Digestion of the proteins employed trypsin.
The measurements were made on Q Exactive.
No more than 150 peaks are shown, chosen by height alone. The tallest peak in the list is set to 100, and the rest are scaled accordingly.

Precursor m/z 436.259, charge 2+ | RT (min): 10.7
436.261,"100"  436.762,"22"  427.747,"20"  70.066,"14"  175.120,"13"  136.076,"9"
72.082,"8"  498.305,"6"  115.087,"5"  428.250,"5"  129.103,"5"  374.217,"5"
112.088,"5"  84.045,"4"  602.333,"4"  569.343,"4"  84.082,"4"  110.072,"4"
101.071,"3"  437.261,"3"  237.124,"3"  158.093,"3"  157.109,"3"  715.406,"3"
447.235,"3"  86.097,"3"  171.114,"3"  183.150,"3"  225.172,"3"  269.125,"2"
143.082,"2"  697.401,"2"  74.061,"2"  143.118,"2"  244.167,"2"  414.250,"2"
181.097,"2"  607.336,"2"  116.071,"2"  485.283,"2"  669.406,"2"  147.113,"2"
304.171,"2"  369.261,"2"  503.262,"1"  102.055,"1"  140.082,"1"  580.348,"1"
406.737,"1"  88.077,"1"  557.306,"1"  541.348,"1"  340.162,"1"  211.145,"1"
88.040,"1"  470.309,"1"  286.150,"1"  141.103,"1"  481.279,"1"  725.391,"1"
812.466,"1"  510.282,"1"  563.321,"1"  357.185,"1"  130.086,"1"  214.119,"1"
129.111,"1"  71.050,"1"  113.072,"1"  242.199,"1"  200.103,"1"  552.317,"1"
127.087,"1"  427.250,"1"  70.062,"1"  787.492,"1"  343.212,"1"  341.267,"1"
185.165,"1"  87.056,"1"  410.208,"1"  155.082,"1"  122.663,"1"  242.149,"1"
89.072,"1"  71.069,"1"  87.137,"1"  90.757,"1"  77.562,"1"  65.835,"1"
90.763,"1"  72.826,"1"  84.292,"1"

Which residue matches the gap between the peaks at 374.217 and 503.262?
The gap equals 129.045 and corresponds to glutamate (E), which has a residue mass of 129.043.

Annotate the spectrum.
y1 +R = 175.12, y3 +AQ = 374.22, y4 +E = 503.26, y5 +V = 602.33, y6 +I = 715.41, b3 +RIV = 369.26, b4 +E = 498.31, b5 +A = 569.34, b6 +Q = 697.40, y1-H2O = 157.11, y1-NH3 = 158.09, y2-NH3 = 286.15, y3-NH3 = 357.19, b4-NH3 = 481.28, b5-NH3 = 552.32, a1 = 129.11, a2 = 242.20, a3 = 341.27, a4 = 470.31, a5 = 541.35, a6 = 669.41, p-H2O++ = 427.25, p-NH3++ = 427.75, p++ = 436.26, V immonium = 72.08, E-H2O immonium = 84.05, L/I immonium = 86.10, Q immonium = 101.07, E immonium = 102.06, R-NH3 immonium = 112.09, p-NH3++ M+1 = 428.25, p++ M+1 = 436.76, p++ M+2 = 437.26

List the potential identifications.
RIVEAQR (prob. 99%)

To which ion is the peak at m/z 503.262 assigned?
It is y4 at m/z 503.262: the last 4 residues (EAQR), charge 1+.

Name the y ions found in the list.
y1, y3, y4, y5 and y6.

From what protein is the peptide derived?
Uncharacterized protein (FUG_LOCUS407377, A0A4U9EZ64, Gibberella zeae), residues 257 to 263.